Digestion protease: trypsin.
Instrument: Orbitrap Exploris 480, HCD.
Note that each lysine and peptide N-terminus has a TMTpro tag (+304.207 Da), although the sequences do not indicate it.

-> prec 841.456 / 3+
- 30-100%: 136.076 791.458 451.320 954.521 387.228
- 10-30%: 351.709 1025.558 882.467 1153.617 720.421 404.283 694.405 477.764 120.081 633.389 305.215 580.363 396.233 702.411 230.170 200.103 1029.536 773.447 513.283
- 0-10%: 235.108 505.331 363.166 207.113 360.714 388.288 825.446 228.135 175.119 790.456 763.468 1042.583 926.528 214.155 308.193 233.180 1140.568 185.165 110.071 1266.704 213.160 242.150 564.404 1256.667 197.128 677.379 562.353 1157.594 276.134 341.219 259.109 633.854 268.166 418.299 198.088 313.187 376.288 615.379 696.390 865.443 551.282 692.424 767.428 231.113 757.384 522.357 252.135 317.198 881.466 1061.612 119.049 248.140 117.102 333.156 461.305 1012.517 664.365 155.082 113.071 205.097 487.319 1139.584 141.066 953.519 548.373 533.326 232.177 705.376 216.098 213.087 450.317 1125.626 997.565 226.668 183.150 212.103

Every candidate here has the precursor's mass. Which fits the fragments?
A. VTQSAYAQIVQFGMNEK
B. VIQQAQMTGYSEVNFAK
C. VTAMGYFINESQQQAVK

A
The counts of b and y ions that match are 17 for A, 3 for B and 3 for C.

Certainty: almost certain, 99%
Ions assigned: {"120.081": "F immonium", "136.076": "Y immonium", "185.165": "IV-CO internal", "198.088": "QS-H2O internal", "200.103": "AQ internal", "205.097": "FG internal", "207.113": "AY-CO internal", "213.160": "IV internal", "214.155": "QI-CO internal", "216.098": "QS internal", "228.135": "VQ internal", "235.108": "AY internal", "242.150": "QI internal", "248.140": "QF-CO internal", "276.134": "QF internal", "305.215": "cleaved tag", "313.187": "AQI internal", "333.156": "QFG internal", "341.219": "QIV internal", "363.166": "YAQ internal", "376.288": "a1", "404.283": "b1", "451.320": "y1", "487.319": "b2-H2O", "505.331": "b2", "562.353": "y2-H2O", "580.363": "y2", "615.379": "b3-H2O", "633.389": "b3", "677.379": "y3-NH3", "692.424": "a4", "694.405": "y3", "702.411": "b4-H2O", "720.421": "b4", "763.468": "a5", "773.447": "b5-H2O", "791.458": "b5", "825.446": "y4", "865.443": "y5-NH3", "882.467": "y5", "926.528": "a6", "954.521": "b6", "997.565": "a7", "1012.517": "y6-NH3", "1025.558": "b7", "1029.536": "y6", "1125.626": "a8", "1139.584": "y7-H2O", "1140.568": "y7-NH3", "1153.617": "b8", "1157.594": "y7", "1256.667": "y8", "1266.704": "b9"}